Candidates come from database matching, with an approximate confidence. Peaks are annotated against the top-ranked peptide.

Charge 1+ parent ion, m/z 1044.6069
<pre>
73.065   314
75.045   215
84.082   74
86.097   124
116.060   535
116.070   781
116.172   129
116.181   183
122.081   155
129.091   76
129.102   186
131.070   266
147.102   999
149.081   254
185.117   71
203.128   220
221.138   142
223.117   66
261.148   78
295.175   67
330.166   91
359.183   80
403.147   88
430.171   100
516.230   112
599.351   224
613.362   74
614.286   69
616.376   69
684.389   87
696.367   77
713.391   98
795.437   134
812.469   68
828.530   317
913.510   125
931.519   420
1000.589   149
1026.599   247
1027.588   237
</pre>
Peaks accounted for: 828.530 -> y7; 330.166 -> b3; 599.351 -> b5; 713.391 -> b6; 812.469 -> b7; 913.510 -> b8; 696.367 -> b6-NH3; 795.437 -> b7-NH3; 1026.599 -> prec-H2O; 86.097 -> Imm-L/I
Likeliest peptide: SELIRNVTL
Probability correct: 99%
Competing matches: nothing close
PTMs: none
Precursor mass error: +2.0 ppm
Bond coverage: 6 of 8
From protein: 116 kDa U5 small nuclear ribonucleoprotein component (EFTUD2, Q15029)
Precursor neutral mass: 1043.600 Da
Order not fixed by the main ion series: S1-E2, I4-R5

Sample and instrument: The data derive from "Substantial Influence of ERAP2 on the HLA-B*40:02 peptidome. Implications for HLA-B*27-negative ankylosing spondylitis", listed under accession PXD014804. Sample organism: Homo sapiens. The sample: strain: HMy2.C1R transfected with HLA-B*40:02; material: B lymphoblastoid cells; extract: HLA class I-bound peptides (W6/32 immunoaffinity, acid elution). Measurement was carried out with no protease digestion. Instrument: Q Exactive; fragmentation: HCD.